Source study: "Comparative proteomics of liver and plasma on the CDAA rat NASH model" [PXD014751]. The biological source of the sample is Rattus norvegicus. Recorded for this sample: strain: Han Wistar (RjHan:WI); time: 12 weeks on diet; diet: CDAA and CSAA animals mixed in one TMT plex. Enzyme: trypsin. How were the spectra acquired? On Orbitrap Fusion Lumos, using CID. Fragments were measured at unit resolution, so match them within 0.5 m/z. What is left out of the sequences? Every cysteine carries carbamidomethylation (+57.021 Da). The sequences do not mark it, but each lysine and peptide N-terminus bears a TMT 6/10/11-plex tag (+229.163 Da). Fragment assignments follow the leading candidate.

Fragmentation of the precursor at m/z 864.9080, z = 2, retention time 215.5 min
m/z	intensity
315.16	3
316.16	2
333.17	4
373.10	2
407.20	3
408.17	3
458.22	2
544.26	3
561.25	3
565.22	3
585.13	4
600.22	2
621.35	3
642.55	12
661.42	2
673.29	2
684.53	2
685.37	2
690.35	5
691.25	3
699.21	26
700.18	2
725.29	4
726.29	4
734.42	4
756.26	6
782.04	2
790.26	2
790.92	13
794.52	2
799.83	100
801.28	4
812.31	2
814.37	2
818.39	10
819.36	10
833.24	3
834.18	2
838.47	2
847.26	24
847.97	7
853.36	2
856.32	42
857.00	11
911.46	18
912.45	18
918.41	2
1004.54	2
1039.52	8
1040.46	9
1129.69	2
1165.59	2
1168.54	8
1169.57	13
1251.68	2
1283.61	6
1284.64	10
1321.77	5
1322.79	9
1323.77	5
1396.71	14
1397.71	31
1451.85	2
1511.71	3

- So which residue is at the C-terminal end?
  Leucine or isoleucine (L/I)

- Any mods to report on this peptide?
  No modification to report.

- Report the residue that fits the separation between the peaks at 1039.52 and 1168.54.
  Taking the difference yields 129.02, in agreement with glutamate (E), residue mass 129.04.

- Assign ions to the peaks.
  333.17,y3
561.25,y5
690.35,y6
818.39,y7
1004.54,y9
565.22,b3
725.29,b4
911.46,b6
1039.52,b7
1168.54,b8
1283.61,b9
1396.71,b10
315.16,y3-H2O
544.26,y5-NH3
673.29,y6-NH3
856.32,precursor-H2O++

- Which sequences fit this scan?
  MGFCSVQEDINSL - 99%

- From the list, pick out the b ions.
  b3, b4, b6, b7, b8, b9 and b10.

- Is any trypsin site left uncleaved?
  None.